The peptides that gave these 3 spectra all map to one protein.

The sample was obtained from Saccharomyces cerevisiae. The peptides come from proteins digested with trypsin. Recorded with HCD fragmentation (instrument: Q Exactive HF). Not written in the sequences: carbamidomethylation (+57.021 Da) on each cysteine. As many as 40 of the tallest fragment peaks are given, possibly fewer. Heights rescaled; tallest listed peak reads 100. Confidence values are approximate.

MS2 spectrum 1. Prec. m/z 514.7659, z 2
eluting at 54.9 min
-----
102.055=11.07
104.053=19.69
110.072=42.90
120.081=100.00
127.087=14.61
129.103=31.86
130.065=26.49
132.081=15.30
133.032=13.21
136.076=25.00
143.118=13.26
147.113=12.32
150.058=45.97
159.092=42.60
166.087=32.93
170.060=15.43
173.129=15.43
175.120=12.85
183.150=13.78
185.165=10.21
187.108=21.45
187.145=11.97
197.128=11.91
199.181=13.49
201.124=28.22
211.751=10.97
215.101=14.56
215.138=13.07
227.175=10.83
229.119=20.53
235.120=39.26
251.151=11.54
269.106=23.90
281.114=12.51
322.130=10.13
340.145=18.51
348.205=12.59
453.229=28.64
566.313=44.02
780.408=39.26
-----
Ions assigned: 150.058: y1 | 566.313: b5 | 110.072: H immonium | 780.408: b7 | 453.229: b4 | 269.106: b2 | 104.053: M immonium | 340.145: b3 | 322.130: b3-H2O
Proposed peptide: HMALLVDVM (0.99)

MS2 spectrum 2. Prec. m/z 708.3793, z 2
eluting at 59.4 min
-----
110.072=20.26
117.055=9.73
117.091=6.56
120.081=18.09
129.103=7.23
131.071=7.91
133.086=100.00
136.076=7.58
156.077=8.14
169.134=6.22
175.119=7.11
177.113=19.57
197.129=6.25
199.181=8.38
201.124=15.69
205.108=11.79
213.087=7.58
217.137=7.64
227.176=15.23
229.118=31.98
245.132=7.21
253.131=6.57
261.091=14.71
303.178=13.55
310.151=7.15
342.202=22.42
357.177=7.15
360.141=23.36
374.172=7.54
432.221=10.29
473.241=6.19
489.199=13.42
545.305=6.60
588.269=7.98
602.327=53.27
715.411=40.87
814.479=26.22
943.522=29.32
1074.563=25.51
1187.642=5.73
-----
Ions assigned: 602.327: y6 | 715.411: y7 | 229.118: b2 | 943.522: y9 | 814.479: y8 | 1074.563: y10 | 342.202: b3 | 201.124: a2 | 261.091: int ME | 303.178: y3 | 489.199: int DIME | 432.221: y4 | 217.137: int IM-CO | 374.172: int IME | 245.132: int IM | 175.119: y1 | 545.305: y5 | 473.241: b4 | 1187.642: y11
Proposed peptide: IDIMEVLGIEAGR (0.99)

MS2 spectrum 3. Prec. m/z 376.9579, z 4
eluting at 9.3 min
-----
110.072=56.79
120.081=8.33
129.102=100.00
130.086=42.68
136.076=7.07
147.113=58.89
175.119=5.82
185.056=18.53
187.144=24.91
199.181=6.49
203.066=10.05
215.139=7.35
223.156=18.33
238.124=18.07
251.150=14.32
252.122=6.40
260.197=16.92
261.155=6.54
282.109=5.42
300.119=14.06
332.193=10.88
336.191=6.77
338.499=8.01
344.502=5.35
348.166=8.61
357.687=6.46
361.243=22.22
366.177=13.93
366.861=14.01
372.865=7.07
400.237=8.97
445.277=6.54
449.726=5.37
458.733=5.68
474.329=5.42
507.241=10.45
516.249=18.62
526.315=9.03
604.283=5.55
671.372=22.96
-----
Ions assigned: 129.102: y1-H2O | 147.113: y1 | 110.072: H immonium | 130.086: y1-NH3 | 187.144: int LT-CO | 361.243: y3 | 516.249: b9(2+) | 185.056: int SD-H2O | 223.156: a2 | 260.197: y2 | 251.150: b2 | 300.119: int PSD | 366.177: b3 | 507.241: b9-H2O(2+) | 203.066: int SD | 348.166: b3-H2O | 215.139: int LT | 357.687: b6-H2O(2+) | 252.122: b4(2+) | 458.733: b8(2+) | 604.283: b5 | 474.329: y4 | 282.109: int PSD-H2O | 449.726: b8-H2O(2+) | 344.502: b9(3+)
Proposed peptide: HIDHTKPSDLTIK (0.99)

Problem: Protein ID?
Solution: DNA-directed RNA polymerase II subunit RPB1 (RPO21, P04050).